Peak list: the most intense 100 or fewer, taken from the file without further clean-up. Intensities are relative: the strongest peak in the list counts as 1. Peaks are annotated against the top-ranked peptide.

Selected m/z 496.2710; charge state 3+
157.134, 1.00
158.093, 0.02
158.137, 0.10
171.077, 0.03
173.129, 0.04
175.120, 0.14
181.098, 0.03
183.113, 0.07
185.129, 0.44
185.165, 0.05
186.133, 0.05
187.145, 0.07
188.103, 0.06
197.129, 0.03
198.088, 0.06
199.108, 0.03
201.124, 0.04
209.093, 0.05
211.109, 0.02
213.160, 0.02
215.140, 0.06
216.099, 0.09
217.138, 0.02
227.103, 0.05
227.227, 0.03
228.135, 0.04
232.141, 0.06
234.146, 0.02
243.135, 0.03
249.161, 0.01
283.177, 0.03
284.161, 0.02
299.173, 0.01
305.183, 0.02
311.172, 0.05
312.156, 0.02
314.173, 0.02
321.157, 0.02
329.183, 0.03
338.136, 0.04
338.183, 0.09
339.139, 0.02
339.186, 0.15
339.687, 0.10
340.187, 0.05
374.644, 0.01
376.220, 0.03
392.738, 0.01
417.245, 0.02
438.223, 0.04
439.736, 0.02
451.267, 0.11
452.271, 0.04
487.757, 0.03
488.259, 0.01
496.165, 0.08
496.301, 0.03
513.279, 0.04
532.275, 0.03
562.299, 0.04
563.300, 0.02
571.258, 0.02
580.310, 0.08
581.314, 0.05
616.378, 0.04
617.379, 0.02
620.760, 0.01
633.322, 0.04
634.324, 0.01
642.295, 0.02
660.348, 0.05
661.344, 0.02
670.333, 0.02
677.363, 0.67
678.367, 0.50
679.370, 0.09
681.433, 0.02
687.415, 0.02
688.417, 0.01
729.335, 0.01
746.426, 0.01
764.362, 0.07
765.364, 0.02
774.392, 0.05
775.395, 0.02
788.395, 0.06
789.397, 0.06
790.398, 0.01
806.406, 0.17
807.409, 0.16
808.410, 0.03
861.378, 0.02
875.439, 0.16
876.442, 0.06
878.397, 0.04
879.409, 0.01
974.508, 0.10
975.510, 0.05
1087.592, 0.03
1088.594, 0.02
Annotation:
m/z 234.146: y2 +SK
m/z 305.183: y3 +A
m/z 376.220: y4 +A
m/z 513.279: y5 +H
m/z 660.348: y6 +F
m/z 774.392: y7 +N
m/z 875.439: y8 +T
m/z 438.223: y8++
m/z 974.508: y9 +V
m/z 487.757: y9++
m/z 1087.592: y10 +L
m/z 185.129: b2 +AI
m/z 299.173: b3 +N
m/z 157.134: a2
m/z 311.172: internal-INT-H2O
m/z 329.183: internal-INT
m/z 158.137: a2 iso1
m/z 186.133: b2 iso1
m/z 488.259: y9++ iso1
m/z 775.395: y7 iso1
m/z 876.442: y8 iso1
m/z 975.510: y9 iso1
m/z 1088.594: y10 iso1
Shortlist:
1) AINTLVTNFHAASK (confidence 99%)
Mods: none | Molecular formula: C66H107N19O20 | Calculated monoisotopic mass: 1485.7940 Da | Matched intensity: 35% | Bond coverage: 11 of 13 | Protein match: S100 calcium binding protein V2 (s100v2, A3KNW4) | Protein's organism: Danio rerio
Probably mixed in: ALEPELYR (2+, m/z 495.77): y1 175.120, b3 314.173, y2 338.183, y3 451.267, y4 580.310, y5 677.363, y6 806.406

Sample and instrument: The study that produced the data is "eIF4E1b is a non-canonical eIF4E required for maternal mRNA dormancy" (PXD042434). Material from Danio rerio was analysed. Digestion enzyme: trypsin. Fragmentation type: HCD.